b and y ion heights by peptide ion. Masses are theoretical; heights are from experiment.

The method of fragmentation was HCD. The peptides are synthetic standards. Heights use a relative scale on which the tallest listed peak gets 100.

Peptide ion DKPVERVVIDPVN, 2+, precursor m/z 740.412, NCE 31
133.061 : 26 = y1
232.129 : 13 = y2
244.129 : 31 = b2
329.182 : 100 = y3
341.182 : 3 = b3
444.209 : 34 = y4
462.269 : 11 = b8++
518.811 : 14 = b9++
576.325 : 41 = b10++
618.851 : 6 = y11++
624.851 : 45 = b11++
674.385 : 39 = b12++
682.898 : 7 = y12++
725.394 : 4 = b6
824.462 : 5 = b7
911.531 : 5 = y8
923.531 : 19 = b8
1036.615 : 59 = b9
1040.573 : 7 = y9
1139.642 : 5 = y10
1151.642 : 100 = b10
1236.695 : 72 = y11
1347.763 : 9 = b12

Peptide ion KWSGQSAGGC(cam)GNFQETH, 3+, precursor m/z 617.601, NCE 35
129.066 : 3 = y2++
156.077 : 100 = y1
257.124 : 42 = y2
294.150 : 3 = b5++
315.182 : 8 = b2
331.151 : 6 = y5++
337.666 : 6 = b6++
373.185 : 4 = b7++
386.167 : 25 = y3
401.696 : 5 = b8++
402.214 : 7 = b3
459.235 : 3 = b4
496.698 : 7 = y8++
514.226 : 19 = y4
587.294 : 17 = b5
661.294 : 30 = y5
669.288 : 4 = b13++
674.326 : 27 = b6
745.363 : 16 = b7
775.337 : 8 = y6
802.384 : 9 = b8
832.358 : 37 = y7
859.406 : 15 = b9
992.389 : 7 = y8
1049.411 : 6 = y9
1106.432 : 9 = y10

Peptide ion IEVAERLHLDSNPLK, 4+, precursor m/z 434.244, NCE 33
147.113 : 70 = y1
179.128 : 8 = y3++
243.134 : 34 = b2
260.197 : 16 = y2
342.202 : 3 = b3
357.250 : 71 = y3
462.251 : 6 = y8++
464.925 : 4 = y12+++
471.293 : 4 = y4
474.767 : 13 = b8++
497.947 : 16 = y13+++
540.962 : 3 = y14+++
558.325 : 34 = y5
588.822 : 11 = b10++
596.844 : 3 = y10++
632.338 : 10 = b11++
661.365 : 16 = y11++
673.352 : 43 = y6
689.360 : 10 = b12++
696.883 : 100 = y12++
698.383 : 20 = b6
746.418 : 10 = y13++
786.436 : 27 = y7
811.467 : 8 = b7
923.495 : 6 = y8
948.526 : 8 = b8

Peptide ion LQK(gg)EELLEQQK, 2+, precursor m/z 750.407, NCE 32
147.113 : 20 = y1
242.150 : 48 = b2
275.171 : 25 = y2
403.230 : 24 = y3
484.288 : 52 = b3
532.273 : 61 = y4
613.330 : 12 = b4
629.836 : 34 = y9++
645.357 : 58 = y5
693.865 : 12 = y10++
742.373 : 16 = b5
758.441 : 45 = y6
855.457 : 11 = b6
887.483 : 62 = y7
968.541 : 13 = b7
1016.526 : 100 = y8
1097.584 : 8 = b8
1225.642 : 6 = b9
1258.664 : 98 = y9

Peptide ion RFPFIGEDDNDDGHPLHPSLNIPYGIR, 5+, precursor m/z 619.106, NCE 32
175.119 : 6 = y1
201.118 : 6 = b3++
303.174 : 10 = y5++
304.177 : 21 = b2
345.224 : 5 = y3
359.705 : 2 = b6++
401.230 : 2 = b3
508.288 : 8 = y4
548.298 : 100 = b4
565.322 : 15 = y10++
605.341 : 54 = y5
633.851 : 5 = y11++
661.382 : 15 = b5
672.341 : 2 = y18+++
690.393 : 1 = y12++
710.684 : 3 = y19+++
718.425 : 13 = y6
738.920 : 15 = y13++
749.026 : 7 = y20+++
792.033 : 3 = b21+++
807.449 : 2 = y14++
811.047 : 7 = y22+++
832.468 : 11 = y7
835.960 : 6 = y15++
893.473 : 5 = y16++
945.552 : 5 = y8
950.987 : 4 = y17++
981.940 : 1 = b17++
1008.008 : 3 = y18++
1032.584 : 7 = y9
1065.522 : 3 = y19++
1123.035 : 3 = y20++
1129.636 : 21 = y10
1266.695 : 2 = y11
1476.832 : 2 = y13